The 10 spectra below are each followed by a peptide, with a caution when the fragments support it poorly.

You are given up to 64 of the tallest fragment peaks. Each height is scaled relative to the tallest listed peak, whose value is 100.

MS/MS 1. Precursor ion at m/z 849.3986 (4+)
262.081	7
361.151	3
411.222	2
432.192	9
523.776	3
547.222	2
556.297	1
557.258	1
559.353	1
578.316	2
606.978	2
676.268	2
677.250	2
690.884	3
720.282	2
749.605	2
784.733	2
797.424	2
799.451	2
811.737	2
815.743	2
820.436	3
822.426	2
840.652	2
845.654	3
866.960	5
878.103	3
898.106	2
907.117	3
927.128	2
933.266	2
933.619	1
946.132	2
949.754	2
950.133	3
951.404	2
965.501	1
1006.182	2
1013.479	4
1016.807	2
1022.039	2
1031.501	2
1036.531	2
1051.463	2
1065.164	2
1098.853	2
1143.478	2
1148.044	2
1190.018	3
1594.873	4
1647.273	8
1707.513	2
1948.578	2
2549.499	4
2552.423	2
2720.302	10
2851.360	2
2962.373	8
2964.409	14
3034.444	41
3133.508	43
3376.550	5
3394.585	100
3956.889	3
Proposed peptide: TC(cam)VADESAEN(-nh3)C(cam)DKSLHTLFGDKLC(cam)TVATLR
Estimated probability: 35%
Runners-up: something unlisted 65%
Measured neutral mass: 3393.565 Da
Annotation: b2 262.081, b3 361.151, b4 432.192, b5 547.222, y5 559.353, b6 676.268, y7 820.436, y23^3 878.103, y24^3 907.117, y25^3 950.133, b17^2 951.404, y18-NH3^2 1022.039, y14 1594.873, y29^2 1647.273, y27 3034.444, y28 3133.508, precursor 3394.585

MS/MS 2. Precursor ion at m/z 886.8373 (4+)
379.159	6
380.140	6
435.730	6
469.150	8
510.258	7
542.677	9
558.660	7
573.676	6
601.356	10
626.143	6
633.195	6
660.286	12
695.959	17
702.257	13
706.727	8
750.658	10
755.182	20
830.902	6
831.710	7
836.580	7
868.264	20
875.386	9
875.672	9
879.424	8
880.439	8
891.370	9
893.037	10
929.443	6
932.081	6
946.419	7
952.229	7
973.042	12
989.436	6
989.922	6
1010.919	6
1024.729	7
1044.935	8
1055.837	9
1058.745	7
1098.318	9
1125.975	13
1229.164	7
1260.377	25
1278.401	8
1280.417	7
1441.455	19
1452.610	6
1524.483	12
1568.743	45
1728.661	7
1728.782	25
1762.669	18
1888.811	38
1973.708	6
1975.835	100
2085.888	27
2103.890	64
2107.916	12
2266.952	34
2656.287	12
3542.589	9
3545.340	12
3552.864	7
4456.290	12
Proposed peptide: C(cys)QC(cam)DELC(cam)SYYQSC(cam)C(cam)TDYTAEC(cam)KPQVTR
Estimated probability: 40%
Runners-up: something unlisted 60%
Measured neutral mass: 3543.320 Da
Annotation: y7-H2O^2 435.730, b4 626.143, b5 755.182, b6 868.264, y21^3 893.037, b8-NH3 1098.318, b9-H2O 1260.377, b9 1278.401, b10 1441.455, y13 1568.743, y14 1728.782, y15 1888.811, y16 1975.835, y17-H2O 2085.888, y17 2103.890, y18 2266.952

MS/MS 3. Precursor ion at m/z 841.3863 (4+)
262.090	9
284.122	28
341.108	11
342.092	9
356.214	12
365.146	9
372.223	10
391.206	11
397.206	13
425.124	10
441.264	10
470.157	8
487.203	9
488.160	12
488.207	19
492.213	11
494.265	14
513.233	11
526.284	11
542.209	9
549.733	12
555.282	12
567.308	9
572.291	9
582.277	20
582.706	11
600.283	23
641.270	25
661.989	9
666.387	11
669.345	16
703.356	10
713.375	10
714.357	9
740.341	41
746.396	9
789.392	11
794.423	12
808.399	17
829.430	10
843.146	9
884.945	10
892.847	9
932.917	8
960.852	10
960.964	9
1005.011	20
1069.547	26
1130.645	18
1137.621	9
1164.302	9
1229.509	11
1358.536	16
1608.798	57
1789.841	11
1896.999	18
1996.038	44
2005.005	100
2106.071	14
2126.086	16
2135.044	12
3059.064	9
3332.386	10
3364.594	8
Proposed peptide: SHCIAEVENDEMPADLPSLAADFVESKDVCK
Estimated probability: 60%
Runners-up: something unlisted 40%
Measured neutral mass: 3361.516 Da
Annotation: int PADL 397.206, int ENDE 488.160, b9^2 492.213, int PADLP 494.265, b10^2 549.733, int PSLAAD 555.282, b6 641.270, b7 740.341, y7 808.399, b12 1358.536, y15 1608.798, y19 2005.005

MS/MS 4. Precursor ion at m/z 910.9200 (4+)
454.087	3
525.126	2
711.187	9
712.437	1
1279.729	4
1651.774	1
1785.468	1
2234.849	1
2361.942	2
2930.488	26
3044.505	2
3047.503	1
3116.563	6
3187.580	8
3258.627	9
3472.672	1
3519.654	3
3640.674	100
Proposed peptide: C(cys)C(cam)AAADPHEC(cam)YAKVFDEFKPLVEEPQNLIK
Estimated probability: 40%
Runners-up: something unlisted 60%
Measured neutral mass: 3639.651 Da
Annotation: b3 454.087, b4 525.126, b6 711.187, y6 712.437, y11 1279.729, b19 2361.942, y24 2930.488, y26 3116.563, y27 3187.580, y28 3258.627, precursor 3640.674

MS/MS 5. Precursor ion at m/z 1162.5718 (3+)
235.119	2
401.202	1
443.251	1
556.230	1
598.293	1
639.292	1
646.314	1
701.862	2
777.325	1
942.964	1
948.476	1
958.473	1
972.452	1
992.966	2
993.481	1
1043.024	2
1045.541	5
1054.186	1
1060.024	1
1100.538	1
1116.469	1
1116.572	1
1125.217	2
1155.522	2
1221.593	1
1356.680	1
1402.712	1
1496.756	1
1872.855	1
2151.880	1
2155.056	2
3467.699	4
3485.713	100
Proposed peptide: IESSSASLAN(deam)GHTLDLNC(cam)LVASQAPHTITWYK
Estimated probability: 45%
Runners-up: something unlisted 55%
Measured neutral mass: 3484.694 Da
Annotation: y12^2 701.862, y7 948.476, b19^2 992.966, y8 1045.541, y9 1116.572, b12 1155.522, y12 1402.712, b21 2155.056

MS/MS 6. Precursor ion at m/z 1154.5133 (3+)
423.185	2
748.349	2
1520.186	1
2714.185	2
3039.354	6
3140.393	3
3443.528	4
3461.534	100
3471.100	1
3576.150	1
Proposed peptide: TGYTPDITGTSC(cam)VDLNEC(cam)N(deam)QAPKPC(cam)NFIC(cam)K
Estimated probability: 15%
Runners-up: TGYTPDITGTSC(cam)VDLNEC(cam)NQAPKPC(cam)N(deam)FIC(cam)K 15%; TGYTPDITGTSC(cam)VDLN(deam)EC(cam)NQAPKPC(cam)NFIC(cam)K 15%; TGYTPDITGTSC(cam)VDLNEC(cam)NQ(deam)APKPC(cam)NFIC(cam)K 5%; something unlisted 50%
These differ only in where the modification sits.
Measured neutral mass: 3460.518 Da
Annotation (best match): b4 423.185, b7 748.349, y26^2 1520.186, y23 2714.185, y26 3039.354, y27 3140.393, precursor 3461.534

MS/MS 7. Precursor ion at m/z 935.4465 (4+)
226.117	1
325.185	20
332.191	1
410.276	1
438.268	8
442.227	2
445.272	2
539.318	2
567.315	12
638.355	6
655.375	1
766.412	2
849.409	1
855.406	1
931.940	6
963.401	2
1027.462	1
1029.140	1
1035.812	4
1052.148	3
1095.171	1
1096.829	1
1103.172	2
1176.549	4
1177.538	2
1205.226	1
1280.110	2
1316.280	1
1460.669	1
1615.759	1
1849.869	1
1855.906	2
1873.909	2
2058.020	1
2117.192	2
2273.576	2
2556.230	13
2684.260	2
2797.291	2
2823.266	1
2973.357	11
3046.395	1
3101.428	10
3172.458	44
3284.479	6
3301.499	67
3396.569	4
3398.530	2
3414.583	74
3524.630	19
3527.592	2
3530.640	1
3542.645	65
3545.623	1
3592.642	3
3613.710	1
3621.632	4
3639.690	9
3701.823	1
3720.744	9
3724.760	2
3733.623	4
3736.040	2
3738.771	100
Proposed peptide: (+26)-VAQLEAQC(cam)QEPC(cam)KDTVQIHDITGKDC(cam)QDIANK
Estimated probability: 40%
Runners-up: something unlisted 60%
Measured neutral mass: 3737.757 Da
Annotation: b3 325.185, y3 332.191, a4 410.276, b4 438.268, int AQLE 442.227, y4 445.272, a5 539.318, b5 567.315, b6 638.355, b7 766.412, y15-H2O^2 855.406, y31^3 1205.226, y13-NH3 1460.669, y16 1855.906, y22 2556.230, y25 2973.357, y26 3101.428, y27 3172.458, y28-NH3 3284.479, y28 3301.499, y29-H2O 3396.569, y29 3414.583, y30-H2O 3524.630, y30 3542.645, b31 3592.642, y31 3613.710, precursor 3738.771

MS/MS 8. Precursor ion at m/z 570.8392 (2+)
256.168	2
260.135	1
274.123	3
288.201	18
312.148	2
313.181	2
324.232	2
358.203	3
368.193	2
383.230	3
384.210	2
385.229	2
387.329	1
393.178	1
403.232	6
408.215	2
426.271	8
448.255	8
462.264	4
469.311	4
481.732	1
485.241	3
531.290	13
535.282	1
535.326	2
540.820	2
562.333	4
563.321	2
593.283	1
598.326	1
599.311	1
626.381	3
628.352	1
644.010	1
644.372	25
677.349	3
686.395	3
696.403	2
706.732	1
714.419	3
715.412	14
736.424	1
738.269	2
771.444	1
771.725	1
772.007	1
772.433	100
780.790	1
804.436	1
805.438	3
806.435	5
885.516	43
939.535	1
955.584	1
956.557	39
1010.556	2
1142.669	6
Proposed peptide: ALALGALQN(deam)IR
Estimated probability: 98%
Elemental formula: C50H89N15O15
Intensity explained: 73%
Measured neutral mass: 1139.664 Da
Annotation: b3 256.168, y2 288.201, y3 403.232, b5 426.271, y4 531.290, y10^2 535.326, precursor-NH3^2 562.333, y5 644.372, y6 715.412, y7 772.433, y8 885.516, y9-NH3 939.535, y9 956.557

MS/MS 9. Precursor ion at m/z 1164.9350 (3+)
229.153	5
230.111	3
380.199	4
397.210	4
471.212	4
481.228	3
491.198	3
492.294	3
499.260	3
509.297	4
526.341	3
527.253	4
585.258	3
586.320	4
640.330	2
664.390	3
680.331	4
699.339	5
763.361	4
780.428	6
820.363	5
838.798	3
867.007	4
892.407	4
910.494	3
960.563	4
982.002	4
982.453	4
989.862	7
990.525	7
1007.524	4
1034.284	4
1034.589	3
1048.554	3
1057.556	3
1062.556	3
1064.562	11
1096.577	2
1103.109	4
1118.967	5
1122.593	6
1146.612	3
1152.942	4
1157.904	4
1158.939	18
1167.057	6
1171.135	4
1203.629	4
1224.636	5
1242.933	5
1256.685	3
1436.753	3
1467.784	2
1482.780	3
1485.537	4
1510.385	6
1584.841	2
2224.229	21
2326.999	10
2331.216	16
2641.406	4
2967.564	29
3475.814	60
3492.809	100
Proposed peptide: EPVAEPDIMATN(deam)GVVHVITNVLQPPANRPQER
Estimated probability: 55%
Runners-up: something unlisted 45%
Measured neutral mass: 3491.783 Da
Annotation: b4 397.210, b9 982.453, y18^2 1034.589, y9 1064.562, precursor-H2O^3 1158.939, b28^2 1482.780, y20 2224.229, y27 2967.564, precursor 3492.809

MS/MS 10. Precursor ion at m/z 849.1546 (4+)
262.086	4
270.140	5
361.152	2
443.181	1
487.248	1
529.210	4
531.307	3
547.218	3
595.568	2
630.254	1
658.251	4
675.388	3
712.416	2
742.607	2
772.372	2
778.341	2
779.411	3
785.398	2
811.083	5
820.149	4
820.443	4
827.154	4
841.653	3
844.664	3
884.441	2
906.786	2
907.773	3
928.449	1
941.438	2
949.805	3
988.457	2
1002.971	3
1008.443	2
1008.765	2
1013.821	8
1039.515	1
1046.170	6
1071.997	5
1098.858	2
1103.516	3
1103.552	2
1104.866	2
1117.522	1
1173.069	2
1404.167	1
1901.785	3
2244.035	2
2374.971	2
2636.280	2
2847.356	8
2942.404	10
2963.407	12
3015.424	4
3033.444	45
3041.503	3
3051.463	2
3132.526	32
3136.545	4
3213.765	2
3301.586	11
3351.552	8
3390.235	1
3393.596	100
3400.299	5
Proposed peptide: none found
Measured neutral mass: 3392.589 Da

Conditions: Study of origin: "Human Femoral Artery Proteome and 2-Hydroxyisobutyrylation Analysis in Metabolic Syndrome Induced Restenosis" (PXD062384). In terms of species, the sample is from Homo sapiens. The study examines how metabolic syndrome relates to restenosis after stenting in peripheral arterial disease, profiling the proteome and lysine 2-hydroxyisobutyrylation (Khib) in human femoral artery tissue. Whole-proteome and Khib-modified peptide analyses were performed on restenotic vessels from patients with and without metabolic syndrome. Enzymatic digestion was performed using trypsin. Acquired on timsTOF Pro. Fragments with a clear isotope pattern were recalculated as singly charged ions.